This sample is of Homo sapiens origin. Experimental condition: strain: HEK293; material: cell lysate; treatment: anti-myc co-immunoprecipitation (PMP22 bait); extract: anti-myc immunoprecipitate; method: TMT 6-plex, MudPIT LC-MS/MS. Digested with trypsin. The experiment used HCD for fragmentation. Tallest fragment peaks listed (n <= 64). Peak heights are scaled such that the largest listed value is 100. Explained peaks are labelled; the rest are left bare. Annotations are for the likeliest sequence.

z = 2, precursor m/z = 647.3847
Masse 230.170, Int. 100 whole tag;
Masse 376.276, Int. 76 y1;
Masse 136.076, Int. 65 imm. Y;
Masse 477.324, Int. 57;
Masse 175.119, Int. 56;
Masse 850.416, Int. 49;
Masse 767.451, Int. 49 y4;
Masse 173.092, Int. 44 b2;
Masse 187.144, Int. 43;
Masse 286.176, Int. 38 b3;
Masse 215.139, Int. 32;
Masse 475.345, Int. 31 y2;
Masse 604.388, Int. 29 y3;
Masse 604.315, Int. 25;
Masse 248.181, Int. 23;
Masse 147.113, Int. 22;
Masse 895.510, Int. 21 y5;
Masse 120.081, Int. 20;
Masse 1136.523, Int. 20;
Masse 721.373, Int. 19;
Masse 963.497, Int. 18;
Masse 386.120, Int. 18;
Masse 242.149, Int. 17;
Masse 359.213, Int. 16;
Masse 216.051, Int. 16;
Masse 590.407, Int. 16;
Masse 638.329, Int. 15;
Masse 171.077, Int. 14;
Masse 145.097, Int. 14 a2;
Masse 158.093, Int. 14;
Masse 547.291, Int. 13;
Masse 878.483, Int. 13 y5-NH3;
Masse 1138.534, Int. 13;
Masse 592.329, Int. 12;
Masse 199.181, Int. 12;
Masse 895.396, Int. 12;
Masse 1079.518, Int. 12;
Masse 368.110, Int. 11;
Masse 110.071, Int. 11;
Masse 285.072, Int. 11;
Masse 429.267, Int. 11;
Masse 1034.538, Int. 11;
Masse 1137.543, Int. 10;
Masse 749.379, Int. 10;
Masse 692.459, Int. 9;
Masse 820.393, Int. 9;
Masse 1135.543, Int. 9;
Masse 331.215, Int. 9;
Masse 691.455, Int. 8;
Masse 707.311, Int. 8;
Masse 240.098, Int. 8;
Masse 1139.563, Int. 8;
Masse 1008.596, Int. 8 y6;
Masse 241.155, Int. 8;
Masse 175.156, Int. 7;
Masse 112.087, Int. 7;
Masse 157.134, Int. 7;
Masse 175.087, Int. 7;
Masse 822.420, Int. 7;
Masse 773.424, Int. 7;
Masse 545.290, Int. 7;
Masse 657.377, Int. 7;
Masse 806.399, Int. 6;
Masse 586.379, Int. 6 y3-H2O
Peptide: TAIIQYEVK[+229.1629] 99%
Mods: a TMT 6/10/11-plex tag on K9
Molecular formula: C57[13C]4H101N12[15N]O17
Precursor error: +0.4 ppm
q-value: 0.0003
Protein match: Zinc finger MYM-type protein 1 (ZMYM1, Q5SVZ6)
Location: 196-204
Organism: Homo sapiens